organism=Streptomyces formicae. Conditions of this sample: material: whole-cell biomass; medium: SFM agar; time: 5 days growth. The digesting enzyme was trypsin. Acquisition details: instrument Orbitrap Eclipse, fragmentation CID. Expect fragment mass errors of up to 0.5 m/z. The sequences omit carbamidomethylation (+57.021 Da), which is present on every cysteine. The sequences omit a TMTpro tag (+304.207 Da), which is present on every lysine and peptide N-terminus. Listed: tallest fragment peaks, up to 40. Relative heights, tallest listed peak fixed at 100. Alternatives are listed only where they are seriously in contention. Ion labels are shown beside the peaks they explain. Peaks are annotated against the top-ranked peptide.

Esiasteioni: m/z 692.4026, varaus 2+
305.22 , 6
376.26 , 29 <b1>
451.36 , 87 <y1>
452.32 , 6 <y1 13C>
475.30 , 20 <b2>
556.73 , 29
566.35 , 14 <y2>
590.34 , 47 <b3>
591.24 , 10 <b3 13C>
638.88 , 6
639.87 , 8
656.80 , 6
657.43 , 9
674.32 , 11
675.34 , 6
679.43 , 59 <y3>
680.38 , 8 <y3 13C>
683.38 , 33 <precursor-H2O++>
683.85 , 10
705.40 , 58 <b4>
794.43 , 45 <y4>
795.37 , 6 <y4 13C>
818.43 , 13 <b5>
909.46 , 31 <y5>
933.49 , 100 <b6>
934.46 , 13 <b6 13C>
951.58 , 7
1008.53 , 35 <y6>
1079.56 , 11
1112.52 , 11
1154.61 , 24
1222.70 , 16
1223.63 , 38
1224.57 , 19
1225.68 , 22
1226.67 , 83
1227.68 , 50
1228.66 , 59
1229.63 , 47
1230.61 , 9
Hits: {"AVDDLDK": "99%"}
Modified residues: only the fixed ones | Molecular formula: C48[13C]14H104N10[15N]4O20 | Precursor mass error: +0.3 ppm | Matched intensity: 56% | Cleavages seen: 6 of 6 | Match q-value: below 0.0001 | Residues whose order the peaks leave open: none